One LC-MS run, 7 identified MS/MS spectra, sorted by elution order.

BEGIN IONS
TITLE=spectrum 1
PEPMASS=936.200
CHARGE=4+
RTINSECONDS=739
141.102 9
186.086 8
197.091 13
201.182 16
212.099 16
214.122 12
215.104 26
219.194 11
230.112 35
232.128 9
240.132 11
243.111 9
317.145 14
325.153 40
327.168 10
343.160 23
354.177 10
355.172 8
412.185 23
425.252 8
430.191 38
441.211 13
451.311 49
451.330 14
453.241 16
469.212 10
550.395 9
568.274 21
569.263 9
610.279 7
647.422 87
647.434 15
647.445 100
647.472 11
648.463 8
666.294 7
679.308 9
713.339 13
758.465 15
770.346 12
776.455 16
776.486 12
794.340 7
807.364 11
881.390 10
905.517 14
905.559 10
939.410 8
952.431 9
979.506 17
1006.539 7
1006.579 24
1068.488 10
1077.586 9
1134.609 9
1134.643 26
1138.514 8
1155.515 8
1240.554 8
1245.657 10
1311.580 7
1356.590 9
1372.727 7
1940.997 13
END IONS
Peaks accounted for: 451.31: y1, 550.40: y2, 647.45: y3, 776.49: y4, 905.52: y5, 1006.58: y6, 1134.64: y8, 979.51: y16++, 215.10: b2, 343.16: b3, 430.19: b4, 1240.55: b11, 758.47: y4-H2O, 1245.66: y9-NH3, 1372.73: y10-H2O, 1941.00: y16-NH3, 197.09: b2-H2O, 325.15: b3-H2O, 412.19: b4-H2O, 610.28: b6-H2O, 186.09: int(QG), 230.11: int(TQ), 243.11: int(QN), 317.15: int(TQS), 327.17: int(PTQ), 354.18: int(PAAN), 441.21: int(PTQN), 568.27: int(PAANVD)
Candidate peptides:
- [Acetyl]-ATQSPTQNQNQGAESAEPAANVDQQGATEEPVK[iTRAQ8plex] 0.90
Molecular formula: C146[13C]7H245N46[15N]O62

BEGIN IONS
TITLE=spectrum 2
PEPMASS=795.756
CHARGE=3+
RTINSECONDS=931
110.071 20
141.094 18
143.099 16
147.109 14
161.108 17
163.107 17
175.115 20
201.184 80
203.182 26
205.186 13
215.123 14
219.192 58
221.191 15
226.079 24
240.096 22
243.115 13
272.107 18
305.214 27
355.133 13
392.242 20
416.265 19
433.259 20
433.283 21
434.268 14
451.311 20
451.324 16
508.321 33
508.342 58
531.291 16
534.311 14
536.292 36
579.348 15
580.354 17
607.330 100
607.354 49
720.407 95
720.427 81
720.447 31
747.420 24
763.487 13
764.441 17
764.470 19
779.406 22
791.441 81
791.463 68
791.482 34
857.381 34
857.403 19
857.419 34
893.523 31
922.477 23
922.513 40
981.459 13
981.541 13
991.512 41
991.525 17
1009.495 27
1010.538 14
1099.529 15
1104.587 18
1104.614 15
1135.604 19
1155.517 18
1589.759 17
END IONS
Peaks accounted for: 451.32: y1, 508.34: y2, 764.47: y4, 893.52: y5, 1135.60: y7, 392.24: b1, 922.51: b7, 747.42: y4-NH3, 991.51: b8-H2O, 1104.61: b9-H2O, 305.21: whole tag
Candidate peptides:
- [iTRAQ8plex]-SAGALAM[Oxidation]SLQNQEQQGK[iTRAQ8plex] 0.90
Molecular formula: C85[13C]14H169N29[15N]2O34S | Protein: Peptidase S8/S53 domain-containing protein (Ahy_A04g017830, A0A445DC59)

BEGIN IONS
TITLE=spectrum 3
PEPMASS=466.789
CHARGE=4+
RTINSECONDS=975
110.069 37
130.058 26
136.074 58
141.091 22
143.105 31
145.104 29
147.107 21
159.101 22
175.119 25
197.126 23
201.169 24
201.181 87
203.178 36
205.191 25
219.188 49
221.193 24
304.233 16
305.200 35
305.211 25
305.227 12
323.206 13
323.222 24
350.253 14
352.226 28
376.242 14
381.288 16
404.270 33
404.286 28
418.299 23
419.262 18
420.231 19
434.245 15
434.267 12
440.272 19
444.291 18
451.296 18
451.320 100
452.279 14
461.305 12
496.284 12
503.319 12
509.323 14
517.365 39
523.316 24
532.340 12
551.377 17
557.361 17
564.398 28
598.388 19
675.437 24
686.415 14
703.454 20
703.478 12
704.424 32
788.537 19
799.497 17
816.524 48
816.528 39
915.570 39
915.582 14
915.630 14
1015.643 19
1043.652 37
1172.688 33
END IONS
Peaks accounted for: 451.32: y1, 564.40: y2, 461.31: b1, 703.45: b3, 352.23: b3++, 816.52: b4, 915.58: b5, 1043.65: b6, 1172.69: b7, 557.36: b2-NH3, 686.42: b3-NH3, 799.50: b4-NH3, 675.44: a3, 305.21: whole tag
Candidate peptides:
- [iTRAQ8plex]-RLELVQEQIK[iTRAQ8plex] 0.99
Molecular formula: C69[13C]14H146N22[15N]2O23

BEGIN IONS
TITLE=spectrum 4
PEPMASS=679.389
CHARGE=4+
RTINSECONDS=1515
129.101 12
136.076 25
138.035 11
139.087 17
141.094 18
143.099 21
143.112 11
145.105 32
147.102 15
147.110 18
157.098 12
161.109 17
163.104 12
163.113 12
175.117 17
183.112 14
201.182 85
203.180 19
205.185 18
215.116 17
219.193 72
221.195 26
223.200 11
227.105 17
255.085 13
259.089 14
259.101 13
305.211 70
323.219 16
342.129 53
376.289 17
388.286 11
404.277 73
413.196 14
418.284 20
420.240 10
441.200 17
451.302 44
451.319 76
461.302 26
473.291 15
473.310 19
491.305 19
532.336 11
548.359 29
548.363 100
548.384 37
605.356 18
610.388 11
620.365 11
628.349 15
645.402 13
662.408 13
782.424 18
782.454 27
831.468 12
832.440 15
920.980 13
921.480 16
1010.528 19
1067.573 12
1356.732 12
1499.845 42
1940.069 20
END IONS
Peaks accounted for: 451.32: y1, 548.36: y2, 662.41: y3, 404.28: b1, 491.31: b2, 782.42: b5, 1010.53: b7, 1067.57: b8, 1499.85: b9, 920.98: b12++, 1940.07: b13, 473.29: b2-H2O, 620.37: b3-H2O, 376.29: a1, 610.39: a3, 305.21: whole tag, 921.48: b12++ iso1
Candidate peptides:
- [iTRAQ8plex]-VSFSGIDGK[iTRAQ8plex]PEDVLNPK[iTRAQ8plex] 0.99
Molecular formula: C101[13C]21H200N29[15N]3O36 | Protein: tRNA-binding domain-containing protein (Ahy_A10g048788, A0A445B5W2)

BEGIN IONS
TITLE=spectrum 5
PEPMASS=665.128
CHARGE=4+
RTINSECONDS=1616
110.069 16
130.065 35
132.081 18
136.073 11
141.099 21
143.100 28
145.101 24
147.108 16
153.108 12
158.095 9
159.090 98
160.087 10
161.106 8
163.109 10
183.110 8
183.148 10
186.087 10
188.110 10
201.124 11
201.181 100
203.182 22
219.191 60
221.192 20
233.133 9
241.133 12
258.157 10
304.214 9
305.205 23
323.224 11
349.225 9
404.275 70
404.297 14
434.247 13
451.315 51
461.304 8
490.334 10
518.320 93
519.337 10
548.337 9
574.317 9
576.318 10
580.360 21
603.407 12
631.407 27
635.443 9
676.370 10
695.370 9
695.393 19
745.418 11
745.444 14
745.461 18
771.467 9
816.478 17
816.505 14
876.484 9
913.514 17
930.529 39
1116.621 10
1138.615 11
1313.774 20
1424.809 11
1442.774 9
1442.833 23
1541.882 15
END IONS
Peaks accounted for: 451.32: y1, 580.36: y2, 695.39: y3, 1313.77: y6, 1442.83: y7, 1541.88: y8, 771.47: y8++, 676.37: y12+++, 404.28: b1, 518.32: b2, 631.41: b3, 745.44: b4, 816.48: b5, 930.53: b6, 1116.62: b7, 1424.81: y7-H2O, 913.51: b6-NH3, 490.33: a2, 603.41: a3, 186.09: int(NA), 548.34: int(K[iTRAQ8plex]D), 159.09: immonium W
Candidate peptides:
- [iTRAQ8plex]-VNINANWVESVK[iTRAQ8plex]DEK[iTRAQ8plex] 0.99
Molecular formula: C97[13C]21H193N30[15N]3O35 | Protein: Aminopeptidase (Ahy_A07g033251, A0A445C8Y0)

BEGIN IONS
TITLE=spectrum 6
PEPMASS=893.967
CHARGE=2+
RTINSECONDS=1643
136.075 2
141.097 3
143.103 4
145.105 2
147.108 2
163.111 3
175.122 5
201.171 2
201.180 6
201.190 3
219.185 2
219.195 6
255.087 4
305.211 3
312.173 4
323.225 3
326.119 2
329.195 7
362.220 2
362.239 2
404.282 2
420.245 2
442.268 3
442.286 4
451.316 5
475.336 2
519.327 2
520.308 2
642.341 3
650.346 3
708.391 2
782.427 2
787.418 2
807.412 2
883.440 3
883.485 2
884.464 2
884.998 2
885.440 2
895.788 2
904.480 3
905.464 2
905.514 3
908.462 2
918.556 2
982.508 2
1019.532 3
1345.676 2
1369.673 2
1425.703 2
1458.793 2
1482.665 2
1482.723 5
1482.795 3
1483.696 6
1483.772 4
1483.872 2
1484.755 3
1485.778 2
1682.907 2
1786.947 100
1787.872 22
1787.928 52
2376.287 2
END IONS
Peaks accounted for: 175.12: y1, 329.20: y3, 442.29: y4, 904.48: y8, 1019.53: y9, 1425.70: y13, 362.24: b1, 520.31: b3, 883.44: b6, 982.51: b7, 1345.68: b10, 312.17: y3-NH3, 787.42: y7-H2O, 885.44: precursor-NH3++, 1786.95: precursor, 136.08: immonium Y
Candidate peptides:
- [iTRAQ8plex]-GGTFTDVYAEIPGR 0.90
Molecular formula: C73[13C]7H123N20[15N]O25 | Protein: 5-oxoprolinase (Ahy_A02g008171, A0A445EEG1)

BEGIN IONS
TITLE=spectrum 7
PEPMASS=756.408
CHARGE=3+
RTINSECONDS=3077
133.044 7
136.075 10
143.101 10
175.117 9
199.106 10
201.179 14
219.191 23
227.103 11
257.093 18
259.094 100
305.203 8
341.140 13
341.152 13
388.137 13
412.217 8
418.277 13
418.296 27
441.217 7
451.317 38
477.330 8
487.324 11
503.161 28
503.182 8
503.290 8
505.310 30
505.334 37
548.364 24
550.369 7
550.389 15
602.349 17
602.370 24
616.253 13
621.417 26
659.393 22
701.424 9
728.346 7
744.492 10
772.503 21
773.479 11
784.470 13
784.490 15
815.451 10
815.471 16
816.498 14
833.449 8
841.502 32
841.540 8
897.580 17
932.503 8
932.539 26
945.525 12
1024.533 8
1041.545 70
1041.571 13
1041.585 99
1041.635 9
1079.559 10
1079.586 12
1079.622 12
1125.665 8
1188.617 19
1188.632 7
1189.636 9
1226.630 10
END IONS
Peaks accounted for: 175.12: y1, 503.29: y4, 602.35: y5, 701.42: y6, 815.47: y7, 1041.57: y9, 1188.63: y10, 418.30: b1, 505.33: b2, 602.37: b3, 659.39: b4, 932.50: b6, 1079.59: b7, 1226.63: b8, 1024.53: y9-NH3, 487.32: b2-H2O, 477.33: a2, 133.04: immonium C(cam), 1189.64: y10 iso1
Candidate peptides:
- [iTRAQ8plex]-LSPGLC[Carbamidomethyl]FFPENVVSQIR 0.99
Molecular formula: C96[13C]7H163N26[15N]O28S

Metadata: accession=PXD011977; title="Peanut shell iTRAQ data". Sample origin: Arachis hypogaea. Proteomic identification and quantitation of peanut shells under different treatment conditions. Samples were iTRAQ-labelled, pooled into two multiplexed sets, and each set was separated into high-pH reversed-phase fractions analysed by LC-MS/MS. Conditions of this sample: run type: fraction series; material: shell; extract: high-pH reversed-phase peptide fraction; itraq channels: mixed treatment conditions. Protease used: trypsin. Instrument for these spectra: TripleTOF 5600.